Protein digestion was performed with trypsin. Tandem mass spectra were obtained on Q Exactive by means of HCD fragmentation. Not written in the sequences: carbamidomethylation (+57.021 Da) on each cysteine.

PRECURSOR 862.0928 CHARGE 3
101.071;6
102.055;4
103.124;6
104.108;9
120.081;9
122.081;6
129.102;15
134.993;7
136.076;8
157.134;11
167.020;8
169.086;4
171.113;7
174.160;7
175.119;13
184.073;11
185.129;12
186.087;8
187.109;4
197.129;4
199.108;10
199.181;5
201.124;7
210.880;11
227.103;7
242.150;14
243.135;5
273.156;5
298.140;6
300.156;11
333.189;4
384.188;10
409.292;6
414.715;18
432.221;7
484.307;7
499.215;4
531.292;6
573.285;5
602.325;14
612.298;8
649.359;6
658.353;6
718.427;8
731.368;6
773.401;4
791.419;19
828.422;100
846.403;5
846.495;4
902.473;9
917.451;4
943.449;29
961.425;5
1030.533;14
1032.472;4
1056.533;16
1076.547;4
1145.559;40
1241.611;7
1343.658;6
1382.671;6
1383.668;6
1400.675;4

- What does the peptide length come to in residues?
  It has 23 residues.

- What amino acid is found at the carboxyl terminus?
  Arginine (R).

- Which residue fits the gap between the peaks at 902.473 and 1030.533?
  Subtraction gives 128.060, which matches the residue mass of glutamine (Q) (128.059).

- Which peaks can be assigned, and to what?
  Q immonium	101.071
E immonium	102.055
F immonium	120.081
a2	157.134
internal AV	171.113
y1	175.119
b2	185.129
internal GQ	186.087
internal PT	199.108
internal PE	227.103
internal QL	242.150
internal PEA	298.140
b3	300.156
internal PTGQ	384.188
y7++	414.715
y3	432.221
y4	531.292
b10++	573.285
y5	602.325
y11-H2O++	612.298
y6	731.368
y7	828.422
b8	902.473
y8	943.449
b9	1030.533
y9	1056.533
b10	1145.559
y11	1241.611
b12	1343.658
b13-H2O	1382.671
b13-H2O M+1	1383.668
b13	1400.675

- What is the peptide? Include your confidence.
  IADLDRFAQDPTGQLDPEAVQER (prob. 0.99)